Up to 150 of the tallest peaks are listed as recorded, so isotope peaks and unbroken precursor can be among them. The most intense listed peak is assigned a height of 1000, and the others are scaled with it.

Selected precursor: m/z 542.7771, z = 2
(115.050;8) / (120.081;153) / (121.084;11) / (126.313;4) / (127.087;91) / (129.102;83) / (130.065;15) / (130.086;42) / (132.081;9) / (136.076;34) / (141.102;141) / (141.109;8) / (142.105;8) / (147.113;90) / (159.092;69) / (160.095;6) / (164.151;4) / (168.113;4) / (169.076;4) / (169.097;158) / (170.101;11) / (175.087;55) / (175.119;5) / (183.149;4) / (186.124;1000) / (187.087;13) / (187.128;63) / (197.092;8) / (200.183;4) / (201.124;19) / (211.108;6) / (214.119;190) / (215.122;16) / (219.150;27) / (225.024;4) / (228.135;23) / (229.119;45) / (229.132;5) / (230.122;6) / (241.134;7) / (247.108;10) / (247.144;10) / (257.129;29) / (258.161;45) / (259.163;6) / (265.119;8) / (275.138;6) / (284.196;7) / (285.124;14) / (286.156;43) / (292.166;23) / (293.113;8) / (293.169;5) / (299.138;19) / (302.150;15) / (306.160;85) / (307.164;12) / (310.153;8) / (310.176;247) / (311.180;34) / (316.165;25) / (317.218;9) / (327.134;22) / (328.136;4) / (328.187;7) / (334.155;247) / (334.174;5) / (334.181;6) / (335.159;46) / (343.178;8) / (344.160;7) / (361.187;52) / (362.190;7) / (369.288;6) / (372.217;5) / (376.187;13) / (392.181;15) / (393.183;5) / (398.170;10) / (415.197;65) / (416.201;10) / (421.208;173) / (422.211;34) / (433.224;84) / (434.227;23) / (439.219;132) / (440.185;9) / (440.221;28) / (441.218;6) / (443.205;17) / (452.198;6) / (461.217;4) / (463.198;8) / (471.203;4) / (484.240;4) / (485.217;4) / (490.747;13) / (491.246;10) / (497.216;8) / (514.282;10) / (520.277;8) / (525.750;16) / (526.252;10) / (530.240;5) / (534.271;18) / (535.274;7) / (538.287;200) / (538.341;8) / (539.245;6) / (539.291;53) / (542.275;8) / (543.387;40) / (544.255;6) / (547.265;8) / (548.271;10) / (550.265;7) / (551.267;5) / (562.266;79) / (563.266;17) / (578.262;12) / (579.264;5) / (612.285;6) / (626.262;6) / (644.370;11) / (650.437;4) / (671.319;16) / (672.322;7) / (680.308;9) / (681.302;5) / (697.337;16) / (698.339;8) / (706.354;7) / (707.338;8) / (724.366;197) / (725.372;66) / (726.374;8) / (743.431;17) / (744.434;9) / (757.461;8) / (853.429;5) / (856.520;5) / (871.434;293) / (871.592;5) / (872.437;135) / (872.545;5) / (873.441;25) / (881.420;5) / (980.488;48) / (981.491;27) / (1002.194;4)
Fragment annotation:
147.113: y1 +K
310.176: y2 +Y
439.219: y3 +E
538.287: y4 +V
724.366: y5 +W
871.434: y6 +F
214.119: b2 +NV
361.187: b3 +F
547.265: b4 +W
129.102: y1-H2O
130.086: y1-NH3
292.166: y2-H2O
421.208: y3-H2O
520.277: y4-H2O
706.354: y5-H2O
707.338: y5-NH3
853.429: y6-H2O
197.092: b2-NH3
343.178: b3-H2O
344.160: b3-NH3
530.240: b4-NH3
186.124: a2
201.124: internal VE-CO
211.108: internal VE-H2O
219.150: internal VF-CO
229.119: internal VE
247.144: internal VF
258.161: internal WV-CO
265.119: internal EY-CO
286.156: internal WV
293.113: internal EY
306.160: internal FW-CO
334.155: internal FW
392.181: internal VEY
415.197: internal WVE
433.224: internal VFW
562.266: internal FWVE
578.262: internal WVEY
120.081: imm F
136.076: imm Y
159.092: imm W
121.084: imm F isotope
160.095: imm W isotope
187.128: a2 isotope
215.122: b2 isotope
230.122: internal VE isotope
259.163: internal WV-CO isotope
293.169: y2-H2O isotope
307.164: internal FW-CO isotope
311.180: y2 isotope
335.159: internal FW isotope
362.190: b3 isotope
393.183: internal VEY isotope
416.201: internal WVE isotope
422.211: y3-H2O isotope
434.227: internal VFW isotope
440.221: y3 isotope
539.291: y4 isotope
563.266: internal FWVE isotope
579.264: internal WVEY isotope
725.372: y5 isotope
726.374: y5 2nd isotope
872.437: y6 isotope
873.441: y6 2nd isotope
Ranked matches:
1. NVFWVEYK [0.99]
Mods: none; Elemental formula: C54H73N11O13; Calculated monoisotopic mass: 1083.5389 Da; Backbone bonds with an ion: 6 of 7; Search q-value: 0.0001; Observed mass: 1083.540 Da; Stretches of unproven order: N1-V2

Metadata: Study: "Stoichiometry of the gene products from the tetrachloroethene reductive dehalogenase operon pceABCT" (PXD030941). Species: Dehalobacter restrictus. Digested with trypsin. Fragmentation: HCD; instrument: Orbitrap Exploris 480.